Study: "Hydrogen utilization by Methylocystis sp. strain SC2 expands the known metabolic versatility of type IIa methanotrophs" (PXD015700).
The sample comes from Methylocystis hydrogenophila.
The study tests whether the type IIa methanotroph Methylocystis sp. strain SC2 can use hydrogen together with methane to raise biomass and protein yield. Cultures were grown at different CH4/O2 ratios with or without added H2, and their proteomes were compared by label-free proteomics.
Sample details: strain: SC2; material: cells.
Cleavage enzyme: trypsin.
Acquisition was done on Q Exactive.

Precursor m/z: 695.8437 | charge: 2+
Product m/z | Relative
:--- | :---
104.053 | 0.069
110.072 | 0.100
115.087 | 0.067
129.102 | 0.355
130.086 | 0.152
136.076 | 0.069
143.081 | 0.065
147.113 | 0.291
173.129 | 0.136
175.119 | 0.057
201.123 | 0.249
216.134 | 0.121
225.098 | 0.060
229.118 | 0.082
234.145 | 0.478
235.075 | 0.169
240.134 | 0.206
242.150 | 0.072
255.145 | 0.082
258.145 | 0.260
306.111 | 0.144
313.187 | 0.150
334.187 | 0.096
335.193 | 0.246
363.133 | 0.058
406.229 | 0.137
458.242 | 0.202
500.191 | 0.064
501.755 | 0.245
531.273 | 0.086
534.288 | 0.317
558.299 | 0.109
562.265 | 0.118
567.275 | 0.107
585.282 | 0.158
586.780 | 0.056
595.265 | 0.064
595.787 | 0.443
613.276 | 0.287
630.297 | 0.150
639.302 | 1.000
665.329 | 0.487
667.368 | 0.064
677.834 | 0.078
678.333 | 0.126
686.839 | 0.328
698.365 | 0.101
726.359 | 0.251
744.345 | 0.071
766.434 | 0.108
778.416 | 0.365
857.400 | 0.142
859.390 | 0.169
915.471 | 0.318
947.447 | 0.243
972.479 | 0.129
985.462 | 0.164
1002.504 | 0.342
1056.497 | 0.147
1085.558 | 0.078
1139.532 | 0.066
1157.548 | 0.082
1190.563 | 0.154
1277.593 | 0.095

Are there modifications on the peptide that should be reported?
No, none.

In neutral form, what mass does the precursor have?
From (m/z − 1.00728) × 2 we get 1389.673 Da.

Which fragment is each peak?
147.113: y1 +K | 234.145: y2 +S | 335.193: y3 +T | 406.229: y4 +A | 534.288: y6 +GA | 665.329: y7 +M | 778.416: y8 +L | 915.471: y9 +H | 458.242: y9^2 | 1002.504: y10 +S | 501.755: y10^2 | 567.275: y11^2 +M | 1190.563: y12 +G | 595.787: y12^2 | 1277.593: y13 +S | 639.302: y13^2 | 201.123: b2 +IS | 258.145: b3 +G | 613.276: b6 +MSH | 726.359: b7 +L | 857.400: b8 +M | 985.462: b10 +GA | 1056.497: b11 +A | 1157.548: b12 +T | 129.102: y1-H2O | 130.086: y1-NH3 | 216.134: y2-H2O | 586.780: y12-H2O^2 | 630.297: y13-H2O^2 | 240.134: b3-H2O | 595.265: b6-H2O | 1139.532: b12-H2O | 173.129: a2 | 585.282: a6 | 698.365: a7 | 686.839: p-H2O^2 | 115.087: int. AA-CO | 143.081: int. AA | 225.098: int. SH | 363.133: int. SGMS | 104.053: immonium M | 110.072: immonium H

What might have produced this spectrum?
1. ISGMSHLMGAATSK 0.99

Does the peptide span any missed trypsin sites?
Zero.

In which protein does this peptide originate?
Elongation factor G (EHO51_02970, A0A3G8M1I0, Methylocystis rosea), residues 348 to 361.